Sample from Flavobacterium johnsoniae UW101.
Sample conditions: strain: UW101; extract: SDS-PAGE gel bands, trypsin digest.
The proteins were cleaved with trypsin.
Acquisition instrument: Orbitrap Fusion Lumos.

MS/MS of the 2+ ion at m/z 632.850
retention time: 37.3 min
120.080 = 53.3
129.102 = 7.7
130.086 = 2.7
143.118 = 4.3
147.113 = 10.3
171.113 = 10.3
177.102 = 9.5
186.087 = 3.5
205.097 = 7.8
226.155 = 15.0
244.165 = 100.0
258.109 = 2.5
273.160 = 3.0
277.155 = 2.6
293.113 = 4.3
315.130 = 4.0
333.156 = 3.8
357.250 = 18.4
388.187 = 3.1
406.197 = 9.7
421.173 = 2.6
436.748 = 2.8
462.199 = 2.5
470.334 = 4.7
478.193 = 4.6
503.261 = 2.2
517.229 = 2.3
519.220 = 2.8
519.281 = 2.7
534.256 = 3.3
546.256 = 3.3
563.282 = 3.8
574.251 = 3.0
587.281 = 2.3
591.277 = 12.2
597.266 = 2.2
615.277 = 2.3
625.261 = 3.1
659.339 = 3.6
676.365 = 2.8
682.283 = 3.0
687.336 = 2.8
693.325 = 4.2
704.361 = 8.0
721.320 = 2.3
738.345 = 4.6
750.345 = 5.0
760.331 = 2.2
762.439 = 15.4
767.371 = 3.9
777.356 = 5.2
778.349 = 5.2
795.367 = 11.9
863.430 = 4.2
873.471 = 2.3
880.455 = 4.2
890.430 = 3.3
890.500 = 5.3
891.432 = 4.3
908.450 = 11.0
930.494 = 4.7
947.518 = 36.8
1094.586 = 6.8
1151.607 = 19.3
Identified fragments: 147.113 (y1); 244.165 (y2); 357.250 (y3); 470.334 (y4); 762.439 (y6); 890.500 (y7); 947.518 (y8); 1094.586 (y9); 1151.607 (y10); 171.113 (b2); 503.261 (b5); 795.367 (b7); 908.450 (b8); 129.102 (y1-H2O); 130.086 (y1-NH3); 226.155 (y2-H2O); 873.471 (y7-NH3); 436.748 (y7-H2O++); 930.494 (y8-NH3); 615.277 (b6-NH3); 777.356 (b7-H2O); 891.432 (b8-NH3); 143.118 (a2); 767.371 (a7); 880.455 (a8); 177.102 (internal GF-CO); 186.087 (internal GQ); 205.097 (internal GF); 258.109 (internal QE); 277.155 (internal YI); 293.113 (internal EY); 315.130 (internal GQE); 333.156 (internal FGQ); 388.187 (internal EYI-H2O); 406.197 (internal EYI); 421.173 (internal QEY); 462.199 (internal FGQE); 478.193 (internal GQEY); 519.281 (internal EYII); 534.256 (internal QEYI); 120.080 (F immonium)
Proposed peptide: LGFGQEYIIPK
Chance of being right: 0.99
Runners-up: none
Calculated mass: 1263.6863 Da; Intensity explained: 83%; Bond coverage: 9 of 10; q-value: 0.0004; Order not fixed by the main ion series: E6-Y7